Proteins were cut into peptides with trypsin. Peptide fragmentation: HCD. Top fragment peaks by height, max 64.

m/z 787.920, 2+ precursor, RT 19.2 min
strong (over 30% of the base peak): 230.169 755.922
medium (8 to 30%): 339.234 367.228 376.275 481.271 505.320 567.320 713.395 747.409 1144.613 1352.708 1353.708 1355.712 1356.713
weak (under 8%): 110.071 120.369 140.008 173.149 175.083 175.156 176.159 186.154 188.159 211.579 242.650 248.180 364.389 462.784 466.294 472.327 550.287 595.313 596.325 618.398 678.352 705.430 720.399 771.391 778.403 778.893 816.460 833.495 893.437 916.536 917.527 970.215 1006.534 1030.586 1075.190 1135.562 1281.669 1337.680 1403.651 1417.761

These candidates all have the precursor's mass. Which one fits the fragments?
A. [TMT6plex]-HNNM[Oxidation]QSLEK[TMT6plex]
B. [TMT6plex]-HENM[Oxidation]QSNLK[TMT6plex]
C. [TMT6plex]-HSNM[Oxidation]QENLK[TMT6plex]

A = [TMT6plex]-HNNM[Oxidation]QSLEK[TMT6plex].

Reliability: secure, 99%
Interpreted peaks:
- 376.275: y(1)
- 505.320: y(2)
- 618.398: y(3)
- 705.430: y(4)
- 833.495: y(5)
- 367.228: b(1)
- 481.271: b(2)
- 595.313: b(3)
- 816.460: y(5)-17
- 1144.613: y(8)-64
- 678.352: b(4)-64
- 893.437: b(6)-64
- 1135.562: b(8)-64
- 339.234: a(1)
- 567.320: a(3)
- 755.922: parent-64^2
- 110.071: immonium H
- 230.169: intact tag